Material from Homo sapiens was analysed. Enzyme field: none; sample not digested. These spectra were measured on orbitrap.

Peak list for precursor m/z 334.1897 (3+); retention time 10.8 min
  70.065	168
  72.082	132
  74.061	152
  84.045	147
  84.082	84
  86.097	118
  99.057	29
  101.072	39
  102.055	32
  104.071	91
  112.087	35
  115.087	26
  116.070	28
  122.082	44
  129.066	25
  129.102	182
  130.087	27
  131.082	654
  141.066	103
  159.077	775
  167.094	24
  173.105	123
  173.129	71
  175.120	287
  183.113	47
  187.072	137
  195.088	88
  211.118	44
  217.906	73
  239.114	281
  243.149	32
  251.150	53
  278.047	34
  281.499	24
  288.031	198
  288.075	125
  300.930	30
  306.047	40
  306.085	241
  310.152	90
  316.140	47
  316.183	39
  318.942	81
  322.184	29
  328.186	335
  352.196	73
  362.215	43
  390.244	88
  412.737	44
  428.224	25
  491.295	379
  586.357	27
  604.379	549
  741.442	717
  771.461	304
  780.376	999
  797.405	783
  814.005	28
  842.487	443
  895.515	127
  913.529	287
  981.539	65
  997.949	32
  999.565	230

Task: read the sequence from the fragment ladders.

The precursor ion (m/z 334.1897, charge 3+) has a neutral mass of 999.547 Da.

y series, C-terminal end first, starting from the mass of water plus a proton (19.018):
y1 175.120: +156.102 = R
y3 390.244: +215.124 = maybe K + S; order not shown
y4 491.295: +101.051 = T
y5 604.379: +113.084 = L/I
y6 741.442: +137.063 = H
y7 842.487: +101.045 = T
y8 913.529: +71.042 = A
The last y ion falls 87.03 short of MH+, which corresponds to S

Putting the steps together: SATHLT<gap 215.124>R. This is not a full sequence. L is written for L/I.

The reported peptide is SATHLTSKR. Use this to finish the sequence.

- SK: calculated 215.127, observed 215.124
Calculated mass 999.546 Da; observed 999.547 Da.

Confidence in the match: 99%
Assigned peaks: imm. T (74.061), imm. K-NH3 (84.082), imm. L/I (86.097), imm. R-NH3 (112.087), a2 (131.082), b2-H2O (141.066), b2 (159.077), y1 (175.120), internal TH-CO (211.118), internal TH (239.114), internal HL (251.150), y7³⁺ (281.499), internal ATH (310.152), prec-H2O³⁺ (328.186), internal THL (352.196), y6-H2O²⁺ (362.215), y3 (390.244), y7-H2O²⁺ (412.737), y4 (491.295), y5 (604.379), y6 (741.442), y7 (842.487), y8-H2O (895.515), y8 (913.529)